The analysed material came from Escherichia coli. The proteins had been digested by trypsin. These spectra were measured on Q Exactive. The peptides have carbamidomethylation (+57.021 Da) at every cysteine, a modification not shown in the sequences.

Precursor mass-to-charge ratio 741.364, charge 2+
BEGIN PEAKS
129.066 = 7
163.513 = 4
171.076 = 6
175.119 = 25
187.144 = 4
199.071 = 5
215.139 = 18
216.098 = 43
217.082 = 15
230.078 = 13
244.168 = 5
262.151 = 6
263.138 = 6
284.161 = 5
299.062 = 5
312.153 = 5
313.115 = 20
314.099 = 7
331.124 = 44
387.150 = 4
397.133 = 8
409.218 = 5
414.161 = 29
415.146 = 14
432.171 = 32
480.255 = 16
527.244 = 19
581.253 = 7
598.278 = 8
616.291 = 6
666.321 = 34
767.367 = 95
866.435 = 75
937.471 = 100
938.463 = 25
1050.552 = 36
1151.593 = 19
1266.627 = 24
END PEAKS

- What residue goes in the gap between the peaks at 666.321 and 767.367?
  For a gap of 101.046, the match is threonine (T), with residue mass 101.048.

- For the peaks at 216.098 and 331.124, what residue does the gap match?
  The peaks are 115.026 apart, matching aspartate (D) with residue mass 115.027.

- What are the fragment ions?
  m/z 175.119: y1+ +R
m/z 262.151: y2+ +S
m/z 409.218: y3+ +F
m/z 480.255: y4+ +A
m/z 666.321: y6+ +GE
m/z 767.367: y7+ +T
m/z 866.435: y8+ +V
m/z 937.471: y9+ +A
m/z 1050.552: y10+ +L
m/z 1151.593: y11+ +T
m/z 1266.627: y12+ +D
m/z 216.098: b2+ +TN
m/z 331.124: b3+ +D
m/z 432.171: b4+ +T
m/z 616.291: b6+ +LA
m/z 199.071: b2-NH3+
m/z 313.115: b3-H2O+
m/z 314.099: b3-NH3+
m/z 414.161: b4-H2O+
m/z 415.146: b4-NH3+
m/z 527.244: b5-H2O+
m/z 598.278: b6-H2O+
m/z 187.144: internal-TL-CO
m/z 215.139: internal-TL
m/z 217.082: internal-DT
m/z 230.078: internal-ND

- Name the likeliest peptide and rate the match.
  TNDTLAVTGEAFSR
Est. probability: 0.99
Other contenders: none in contention

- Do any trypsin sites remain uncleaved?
  Missed sites: 0.

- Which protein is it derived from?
  L-cystine-binding protein TcyJ (tcyJ, P0AEM9), residues 208 to 221.